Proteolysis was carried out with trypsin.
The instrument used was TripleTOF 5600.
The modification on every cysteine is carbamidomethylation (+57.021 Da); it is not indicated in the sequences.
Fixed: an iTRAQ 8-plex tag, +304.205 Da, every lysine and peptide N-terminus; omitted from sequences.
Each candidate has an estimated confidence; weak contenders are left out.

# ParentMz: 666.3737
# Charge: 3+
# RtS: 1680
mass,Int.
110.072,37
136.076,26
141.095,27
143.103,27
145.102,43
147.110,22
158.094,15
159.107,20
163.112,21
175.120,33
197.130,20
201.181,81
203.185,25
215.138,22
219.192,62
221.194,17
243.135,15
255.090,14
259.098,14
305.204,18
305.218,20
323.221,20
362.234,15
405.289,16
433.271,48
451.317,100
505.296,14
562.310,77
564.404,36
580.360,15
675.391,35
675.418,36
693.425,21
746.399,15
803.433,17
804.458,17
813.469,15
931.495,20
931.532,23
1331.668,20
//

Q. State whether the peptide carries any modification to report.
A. No, nothing to report.

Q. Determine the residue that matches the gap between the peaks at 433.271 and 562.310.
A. The spacing of 129.039 matches glutamate (E), whose residue mass is 129.043.

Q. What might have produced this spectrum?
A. QELQQMEIELK 99%

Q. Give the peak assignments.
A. 451.317 -> y1 +K, 564.404 -> y2 +L, 433.271 -> b1 +Q, 562.310 -> b2 +E, 675.391 -> b3 +L, 931.532 -> b5 +QQ

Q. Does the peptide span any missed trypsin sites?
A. Count: 0.

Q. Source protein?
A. DUF7725 domain-containing protein (Ahy_B10g103801, A0A444X467), residues 104 to 114; it is shared, with other genes numbering 1.

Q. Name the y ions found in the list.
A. y1 and y2.

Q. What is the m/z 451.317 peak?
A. You are looking at y1 at m/z 451.317, which corresponds to the last residue (K), charge 1+.